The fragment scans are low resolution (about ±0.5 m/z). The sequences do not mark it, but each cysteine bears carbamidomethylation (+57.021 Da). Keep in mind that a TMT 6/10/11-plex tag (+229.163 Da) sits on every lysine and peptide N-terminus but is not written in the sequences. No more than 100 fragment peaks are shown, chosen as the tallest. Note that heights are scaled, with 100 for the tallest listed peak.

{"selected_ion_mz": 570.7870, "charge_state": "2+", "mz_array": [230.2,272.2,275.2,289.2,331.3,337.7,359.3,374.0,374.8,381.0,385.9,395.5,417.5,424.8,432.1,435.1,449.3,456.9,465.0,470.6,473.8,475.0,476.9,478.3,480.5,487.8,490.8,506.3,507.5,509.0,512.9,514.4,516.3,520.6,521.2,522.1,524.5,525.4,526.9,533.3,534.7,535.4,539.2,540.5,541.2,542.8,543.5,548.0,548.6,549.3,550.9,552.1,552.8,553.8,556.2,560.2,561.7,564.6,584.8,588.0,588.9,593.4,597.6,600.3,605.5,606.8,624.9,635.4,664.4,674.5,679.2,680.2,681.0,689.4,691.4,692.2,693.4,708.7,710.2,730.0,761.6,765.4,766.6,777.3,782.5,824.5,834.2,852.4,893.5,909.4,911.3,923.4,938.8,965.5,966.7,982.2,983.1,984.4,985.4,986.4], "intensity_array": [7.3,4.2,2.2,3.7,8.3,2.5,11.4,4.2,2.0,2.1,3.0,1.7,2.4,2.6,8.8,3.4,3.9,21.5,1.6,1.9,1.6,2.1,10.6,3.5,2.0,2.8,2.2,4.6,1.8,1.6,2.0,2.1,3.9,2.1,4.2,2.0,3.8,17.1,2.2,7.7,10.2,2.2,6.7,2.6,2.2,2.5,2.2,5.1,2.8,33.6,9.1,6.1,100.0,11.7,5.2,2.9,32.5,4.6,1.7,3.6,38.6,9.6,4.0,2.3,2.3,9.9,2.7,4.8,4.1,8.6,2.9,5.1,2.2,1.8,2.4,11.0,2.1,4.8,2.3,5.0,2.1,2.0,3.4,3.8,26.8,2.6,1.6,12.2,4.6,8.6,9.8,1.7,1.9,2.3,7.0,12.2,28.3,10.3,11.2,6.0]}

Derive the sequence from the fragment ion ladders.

The precursor sits at m/z 570.7870 with charge 2+, so the neutral mass is 1139.559 Da.

y series read C-terminus first; origin at water plus a proton (19.018):
y? 289.2: +270.2 = a gap that may be N + R (this step gives no order)
y? 449.3: +160.1 = C(+57.02)
y? 635.4: +186.1 = a gap that may be W, or A + D, or E + G, or S + V (this step gives no order)
y? 782.5: +147.1 = F
MH+ minus the last y ion: 358.1 = E with the terminal +229.16

b ladder as read from the N-terminus, with a proton (1.007) as the base:
b1 359.3: +358.3 = E with the terminal +229.16
b2 506.3: +147.0 = F
b3 593.4: +87.1 = S
b4 692.2: +98.8 = V
b5 852.4: +160.2 = C(+57.02)
b6 909.4: +57.0 = G
From the last b ion up to MH+ less water: 213.2 = a gap that may be G + R, or N + V (this step gives no order)

Reading, N- to C-terminus: EFSVCG[gap 213.2] (unresolved stretches are given as masses).

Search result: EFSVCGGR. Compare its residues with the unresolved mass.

The gap of 213.2 is GR, calculated 213.123.
The peptide's calculated mass is 1139.560 Da.

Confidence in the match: almost certain
Interpreted peaks:
y3 +GGR: 289.2
y4 +C: 449.3
y6 +SV: 635.4
y7 +F: 782.5
b1 +E: 359.3
b2 +F: 506.3
b3 +S: 593.4
b4 +V: 692.2
b5 +C: 852.4
b6 +G: 909.4
y3-NH3: 272.2
b4-H2O: 674.5
a1: 331.3
a2: 478.3
prec-H2O++: 561.7
b2 isotope: 507.5
b4 isotope: 693.4